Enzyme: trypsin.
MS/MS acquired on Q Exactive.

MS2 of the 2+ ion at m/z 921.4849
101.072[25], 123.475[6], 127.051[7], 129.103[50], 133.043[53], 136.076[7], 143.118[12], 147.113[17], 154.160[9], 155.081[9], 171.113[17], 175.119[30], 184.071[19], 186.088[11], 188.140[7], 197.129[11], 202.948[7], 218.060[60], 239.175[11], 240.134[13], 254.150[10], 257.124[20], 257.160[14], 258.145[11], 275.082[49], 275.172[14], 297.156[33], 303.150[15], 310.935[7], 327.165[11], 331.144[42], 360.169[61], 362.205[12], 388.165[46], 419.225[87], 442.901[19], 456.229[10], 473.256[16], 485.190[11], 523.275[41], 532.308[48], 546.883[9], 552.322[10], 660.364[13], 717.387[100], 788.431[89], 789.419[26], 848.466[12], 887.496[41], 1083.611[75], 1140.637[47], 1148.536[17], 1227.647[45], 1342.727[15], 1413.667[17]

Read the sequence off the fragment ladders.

Precursor (2+) at m/z 921.4849: neutral mass 1840.955 Da.

y series from the C-terminal end, starting value H2O + H+ (19.018):
y1 147.113: +128.095 = K
y2 275.172: +128.059 = Q
y3 362.205: +87.033 = S
y4 419.225: +57.020 = G
y5 532.308: +113.083 = L/I
y6 660.364: +128.056 = Q
y7 717.387: +57.023 = G
y8 788.431: +71.044 = A
y9 887.496: +99.065 = V
y11 1083.611: +196.115 = possibly P + V
y12 1140.637: +57.026 = G
Spacing between the final y ion and MH+: 701.33 = a stretch that the mass alone does not identify

b series, read from the N-terminus, starting from a proton (1.007):
b2 171.113: +170.106 = possibly A + V, or G + L/I
b3 331.144: +160.031 = C(+57.02)
b4 388.165: +57.021 = G

The complement of y 1140.637 lies 314.17 from b 388.165: possibly K + W

These singly charged ions give only part of the sequence: [gap 170.106]C[Carbamidomethyl]G[gap 314.17]G[gap 196.115]VAGQLGSQK. L is written for L/I.

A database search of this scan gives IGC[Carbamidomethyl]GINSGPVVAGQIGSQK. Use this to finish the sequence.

Gap 170.106 -> IG (170.106)
Gap 314.17 -> INS (314.159)
Gap 196.115 -> PV (196.121)
Its calculated mass is 1840.947 Da, and the precursor gives 1840.955.

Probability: 0.99
Peak identities: 717.387 = y7, 788.431 = y8, 419.225 = y4, 1083.611 = y11, 360.169 = a4, 218.060 = int GC[Carbamidomethyl], 133.043 = Imm-C(cam), 129.103 = y1-H2O, 275.082 = int GC[Carbamidomethyl]G, 532.308 = y5, 1140.637 = y12, 388.165 = b4, 331.144 = b3, 887.496 = y9, 101.072 = Imm-Q, 257.124 = int AGQ, 147.113 = y1, 171.113 = b2, 303.150 = a3, 275.172 = y2, 257.160 = y2-H2O, 660.364 = y6, 362.205 = y3, 143.118 = a2, 186.088 = int GQ, 197.129 = int PV, 258.145 = y2-NH3, 254.150 = int GPV, 155.081 = int GP